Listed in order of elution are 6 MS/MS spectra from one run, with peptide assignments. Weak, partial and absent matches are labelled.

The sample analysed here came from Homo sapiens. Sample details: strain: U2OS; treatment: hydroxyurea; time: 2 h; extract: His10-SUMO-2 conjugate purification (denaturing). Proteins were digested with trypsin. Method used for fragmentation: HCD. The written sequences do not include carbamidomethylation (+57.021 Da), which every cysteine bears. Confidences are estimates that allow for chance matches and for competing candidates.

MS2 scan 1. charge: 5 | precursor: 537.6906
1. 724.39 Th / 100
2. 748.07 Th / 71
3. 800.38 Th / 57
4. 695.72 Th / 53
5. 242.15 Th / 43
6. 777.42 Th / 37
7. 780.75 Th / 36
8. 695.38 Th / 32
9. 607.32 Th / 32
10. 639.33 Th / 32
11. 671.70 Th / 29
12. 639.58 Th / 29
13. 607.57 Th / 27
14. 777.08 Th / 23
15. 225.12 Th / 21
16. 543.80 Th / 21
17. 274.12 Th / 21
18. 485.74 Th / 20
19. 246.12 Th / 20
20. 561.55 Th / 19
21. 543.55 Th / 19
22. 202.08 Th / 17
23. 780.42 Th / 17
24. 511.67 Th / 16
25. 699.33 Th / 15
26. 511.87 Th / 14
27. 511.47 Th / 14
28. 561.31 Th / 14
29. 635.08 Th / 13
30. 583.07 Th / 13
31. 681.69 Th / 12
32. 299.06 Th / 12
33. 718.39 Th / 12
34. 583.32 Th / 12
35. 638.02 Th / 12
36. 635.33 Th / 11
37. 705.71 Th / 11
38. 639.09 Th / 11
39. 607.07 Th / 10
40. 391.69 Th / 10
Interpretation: LQNSASATALVSRTGRHSERTVSAGK (confidence 90%)
Taxon: Homo sapiens
Order not fixed by the main ion series: L1-Q2, A9-K26
Explained peaks: [(724.39, "y21^3+"), (748.07, "y22^3+"), (695.72, "y20^3+ 13C"), (242.15, "b2"), (777.42, "y23^3+ 13C"), (695.38, "y20^3+"), (671.70, "y19^3+"), (777.08, "y23^3+"), (225.12, "b2-NH3"), (638.02, "y18^3+")]

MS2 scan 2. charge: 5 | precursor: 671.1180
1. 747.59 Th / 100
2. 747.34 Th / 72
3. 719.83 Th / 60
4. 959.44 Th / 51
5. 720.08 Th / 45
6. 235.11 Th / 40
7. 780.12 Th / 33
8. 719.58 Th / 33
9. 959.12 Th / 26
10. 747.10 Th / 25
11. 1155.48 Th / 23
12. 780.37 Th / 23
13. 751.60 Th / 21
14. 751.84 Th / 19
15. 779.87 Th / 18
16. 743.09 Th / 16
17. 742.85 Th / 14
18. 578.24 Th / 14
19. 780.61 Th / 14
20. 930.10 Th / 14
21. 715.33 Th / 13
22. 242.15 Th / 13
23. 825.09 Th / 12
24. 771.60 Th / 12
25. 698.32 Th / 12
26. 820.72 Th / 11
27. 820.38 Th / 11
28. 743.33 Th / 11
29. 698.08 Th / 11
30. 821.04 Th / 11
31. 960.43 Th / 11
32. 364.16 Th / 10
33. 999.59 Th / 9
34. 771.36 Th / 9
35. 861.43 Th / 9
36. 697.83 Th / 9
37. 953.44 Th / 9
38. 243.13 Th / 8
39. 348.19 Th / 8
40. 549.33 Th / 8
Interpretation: SFIQSSELTQHQRTHTGEKPYECLECGK as its M+1 isotope (confidence 90%)
Taxon: Homo sapiens
Order not fixed by the main ion series: S1-F2, S6-L8, T9-H11, Q12-K19, P20-E25, C26-K28
Explained peaks: [(959.44, "y24^3+ 13C"), (235.11, "b2"), (959.12, "y24^3+"), (1155.48, "y9"), (578.24, "y9^2+"), (930.10, "y23^3+"), (698.32, "y17^3+"), (820.38, "y20^3+"), (364.16, "y3"), (348.19, "b3")]

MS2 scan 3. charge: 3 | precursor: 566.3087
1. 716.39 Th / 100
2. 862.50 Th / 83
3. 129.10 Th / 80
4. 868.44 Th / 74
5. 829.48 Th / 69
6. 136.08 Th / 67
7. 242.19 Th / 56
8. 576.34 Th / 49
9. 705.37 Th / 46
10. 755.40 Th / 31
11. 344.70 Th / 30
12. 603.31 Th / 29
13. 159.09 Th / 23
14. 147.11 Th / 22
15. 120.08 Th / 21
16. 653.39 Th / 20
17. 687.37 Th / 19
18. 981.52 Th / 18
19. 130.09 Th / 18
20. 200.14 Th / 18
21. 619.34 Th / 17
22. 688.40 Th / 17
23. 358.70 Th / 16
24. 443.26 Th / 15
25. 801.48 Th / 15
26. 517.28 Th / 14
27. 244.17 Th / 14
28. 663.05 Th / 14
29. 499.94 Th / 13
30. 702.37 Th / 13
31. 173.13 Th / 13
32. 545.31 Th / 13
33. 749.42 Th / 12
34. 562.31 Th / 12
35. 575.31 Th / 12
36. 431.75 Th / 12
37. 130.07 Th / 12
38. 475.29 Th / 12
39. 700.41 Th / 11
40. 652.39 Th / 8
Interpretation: M(ox)WRLLIYETEAKK (confidence 99%)
Taxon: Homo sapiens
Order not fixed by the main ion series: M1-L4, E10-K12
Explained peaks: [(716.39, "b5"), (129.10, "y1-H2O"), (868.44, "y7"), (829.48, "b6"), (136.08, "Imm-Y"), (576.34, "y5"), (705.37, "y6"), (603.31, "b4"), (159.09, "Imm-W"), (147.11, "y1"), (687.37, "y6-H2O"), (981.52, "y8"), (130.09, "y1-NH3"), (200.14, "internal AK"), (688.40, "a5"), (358.70, "b5^2+"), (801.48, "a6"), (575.31, "a4"), (475.29, "y4"), (652.39, "b5-CH4SO")]

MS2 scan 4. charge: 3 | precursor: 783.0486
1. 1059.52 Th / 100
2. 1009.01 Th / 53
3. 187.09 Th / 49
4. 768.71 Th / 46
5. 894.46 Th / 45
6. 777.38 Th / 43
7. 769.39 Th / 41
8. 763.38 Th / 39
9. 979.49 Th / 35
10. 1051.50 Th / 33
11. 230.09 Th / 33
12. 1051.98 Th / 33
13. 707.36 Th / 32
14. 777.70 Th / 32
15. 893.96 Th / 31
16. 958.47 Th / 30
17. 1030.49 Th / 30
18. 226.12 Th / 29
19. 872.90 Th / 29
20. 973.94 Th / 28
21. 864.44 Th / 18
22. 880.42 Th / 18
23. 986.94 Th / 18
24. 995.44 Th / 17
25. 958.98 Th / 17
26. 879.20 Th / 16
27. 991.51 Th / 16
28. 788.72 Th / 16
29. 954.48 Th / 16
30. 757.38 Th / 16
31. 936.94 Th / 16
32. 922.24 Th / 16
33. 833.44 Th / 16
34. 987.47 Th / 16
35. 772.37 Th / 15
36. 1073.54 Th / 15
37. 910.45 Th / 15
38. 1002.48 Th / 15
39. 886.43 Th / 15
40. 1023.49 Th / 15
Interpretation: (carb)-WTTEQQQRFHEICSNLVK (confidence 60%)
Explained peaks: [(1059.52, "y17^2+"), (1009.01, "y16^2+"), (894.46, "y14^2+ 13C"), (777.38, "parent-NH3^3+"), (230.09, "b1"), (893.96, "y14^2+"), (958.47, "y15^2+"), (757.38, "y12-NH3^2+")]

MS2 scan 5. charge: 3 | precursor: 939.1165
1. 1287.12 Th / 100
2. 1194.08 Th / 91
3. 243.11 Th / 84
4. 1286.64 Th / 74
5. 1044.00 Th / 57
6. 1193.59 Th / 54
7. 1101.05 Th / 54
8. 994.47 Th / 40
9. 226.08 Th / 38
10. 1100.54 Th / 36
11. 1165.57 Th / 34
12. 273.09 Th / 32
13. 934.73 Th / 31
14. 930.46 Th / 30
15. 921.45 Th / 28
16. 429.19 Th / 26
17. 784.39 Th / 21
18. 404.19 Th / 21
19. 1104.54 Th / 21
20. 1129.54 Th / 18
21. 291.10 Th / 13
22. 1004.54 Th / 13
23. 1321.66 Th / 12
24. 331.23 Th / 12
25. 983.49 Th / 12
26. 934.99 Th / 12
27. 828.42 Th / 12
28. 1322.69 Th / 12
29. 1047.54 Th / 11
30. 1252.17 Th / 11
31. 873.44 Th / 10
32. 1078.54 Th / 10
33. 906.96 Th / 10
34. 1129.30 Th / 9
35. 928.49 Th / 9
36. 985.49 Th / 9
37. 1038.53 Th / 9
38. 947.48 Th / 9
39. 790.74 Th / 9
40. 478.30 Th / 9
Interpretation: NQWGEIVEEFNFPRSCSNAAFALK as its M+1 isotope (confidence 85%)
Taxon: Homo sapiens
Order not fixed by the main ion series: N1-Q2, G4-E5, E8-F12, P13-A20, A22-K24
Explained peaks: [(243.11, "b2"), (1286.64, "y22^2+"), (1044.00, "y18^2+"), (1193.59, "y21^2+"), (1101.05, "y19^2+ 13C"), (994.47, "y17^2+"), (226.08, "b2-NH3"), (1100.54, "y19^2+"), (429.19, "b3"), (1321.66, "y12"), (331.23, "y3"), (478.30, "y4")]

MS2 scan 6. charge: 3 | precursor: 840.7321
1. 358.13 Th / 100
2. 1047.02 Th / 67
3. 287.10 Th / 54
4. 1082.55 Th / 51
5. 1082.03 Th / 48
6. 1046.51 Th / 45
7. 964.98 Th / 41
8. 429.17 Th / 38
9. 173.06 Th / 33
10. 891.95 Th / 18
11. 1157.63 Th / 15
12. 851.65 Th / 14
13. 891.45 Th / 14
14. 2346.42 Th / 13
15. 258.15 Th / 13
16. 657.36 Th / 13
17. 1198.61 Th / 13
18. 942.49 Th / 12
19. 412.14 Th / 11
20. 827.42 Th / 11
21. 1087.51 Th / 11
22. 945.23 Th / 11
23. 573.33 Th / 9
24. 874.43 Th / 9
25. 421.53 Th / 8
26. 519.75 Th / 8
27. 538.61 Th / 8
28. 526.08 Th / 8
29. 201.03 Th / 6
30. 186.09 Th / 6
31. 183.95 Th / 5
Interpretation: (carb)-ENAAYFQFFSDVREAEGQLQK (confidence 90%)
Taxon: Homo sapiens
Order not fixed by the main ion series: F8-D11, V12-E16, G17-K21
Explained peaks: [(358.13, "b3"), (287.10, "b2"), (1082.03, "y18^2+"), (1046.51, "y17^2+"), (964.98, "y16^2+"), (429.17, "b4"), (173.06, "b1"), (891.95, "y15^2+ 13C"), (1157.63, "y10"), (891.45, "y15^2+"), (258.15, "y2-NH3"), (412.14, "b4-NH3"), (827.42, "y14^2+"), (573.33, "y5"), (186.09, "internal NA")]